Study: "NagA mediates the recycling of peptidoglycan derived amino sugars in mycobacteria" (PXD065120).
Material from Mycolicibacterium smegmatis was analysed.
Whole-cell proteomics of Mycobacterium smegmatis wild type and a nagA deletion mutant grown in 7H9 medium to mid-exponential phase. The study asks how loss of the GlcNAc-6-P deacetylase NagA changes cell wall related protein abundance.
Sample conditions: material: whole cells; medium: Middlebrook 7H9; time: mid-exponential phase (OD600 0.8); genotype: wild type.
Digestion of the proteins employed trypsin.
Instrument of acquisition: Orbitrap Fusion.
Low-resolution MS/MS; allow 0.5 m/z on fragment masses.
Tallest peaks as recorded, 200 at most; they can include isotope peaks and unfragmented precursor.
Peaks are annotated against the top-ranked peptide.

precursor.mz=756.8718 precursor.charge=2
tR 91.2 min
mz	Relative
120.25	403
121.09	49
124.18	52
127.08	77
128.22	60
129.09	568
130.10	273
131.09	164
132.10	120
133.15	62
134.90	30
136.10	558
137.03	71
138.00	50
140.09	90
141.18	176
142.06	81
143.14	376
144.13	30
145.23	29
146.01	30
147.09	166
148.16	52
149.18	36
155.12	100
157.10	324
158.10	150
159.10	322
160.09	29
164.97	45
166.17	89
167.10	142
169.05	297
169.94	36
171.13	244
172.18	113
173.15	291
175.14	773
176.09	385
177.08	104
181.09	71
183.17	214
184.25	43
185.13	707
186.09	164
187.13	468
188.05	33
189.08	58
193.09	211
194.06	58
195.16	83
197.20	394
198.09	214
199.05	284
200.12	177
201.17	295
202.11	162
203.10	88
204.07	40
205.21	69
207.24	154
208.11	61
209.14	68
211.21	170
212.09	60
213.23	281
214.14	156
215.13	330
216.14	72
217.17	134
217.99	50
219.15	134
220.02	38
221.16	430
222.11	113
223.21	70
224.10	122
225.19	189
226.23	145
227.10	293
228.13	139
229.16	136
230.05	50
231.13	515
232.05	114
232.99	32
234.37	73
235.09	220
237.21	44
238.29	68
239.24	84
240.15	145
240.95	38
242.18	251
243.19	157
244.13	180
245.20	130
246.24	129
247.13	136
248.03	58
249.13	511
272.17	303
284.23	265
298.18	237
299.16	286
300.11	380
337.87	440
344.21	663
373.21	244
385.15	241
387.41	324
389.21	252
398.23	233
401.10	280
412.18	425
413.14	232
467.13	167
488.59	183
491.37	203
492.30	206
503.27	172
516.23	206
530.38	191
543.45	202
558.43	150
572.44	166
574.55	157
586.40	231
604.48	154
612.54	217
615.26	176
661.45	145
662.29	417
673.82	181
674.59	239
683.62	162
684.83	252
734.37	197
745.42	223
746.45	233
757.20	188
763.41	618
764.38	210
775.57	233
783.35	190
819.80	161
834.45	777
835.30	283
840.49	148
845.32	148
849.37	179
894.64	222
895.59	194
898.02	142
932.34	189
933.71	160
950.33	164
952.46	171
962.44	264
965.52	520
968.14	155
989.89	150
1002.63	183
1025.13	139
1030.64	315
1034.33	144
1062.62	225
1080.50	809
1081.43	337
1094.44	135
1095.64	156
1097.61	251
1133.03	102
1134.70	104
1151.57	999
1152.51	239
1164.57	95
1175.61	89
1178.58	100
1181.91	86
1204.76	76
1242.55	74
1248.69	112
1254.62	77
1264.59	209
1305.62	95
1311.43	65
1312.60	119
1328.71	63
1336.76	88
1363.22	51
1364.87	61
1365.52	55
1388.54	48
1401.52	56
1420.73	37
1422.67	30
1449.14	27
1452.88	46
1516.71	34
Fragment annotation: y1-18 157.10; y1 175.14; a2 221.16; b2-18 231.13; y2-18 244.13; b2 249.13; b3-18 344.21; y4 492.30; y6 662.29; y7-18 745.42; y7 763.41; y7 iso1 764.38; y8 834.45; y8 iso1 835.30; y9 965.52; y10 1080.50; y10 iso1 1081.43; y11 1151.57; y11 iso1 1152.51; y12 1264.59
Rank 1: FTLADMATGLETSR (confidence 99%)
Modified residues: none
Bonds covered: 9 of 13
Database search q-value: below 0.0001
Species: Mycolicibacterium smegmatis
Neutral mass: 1511.729 Da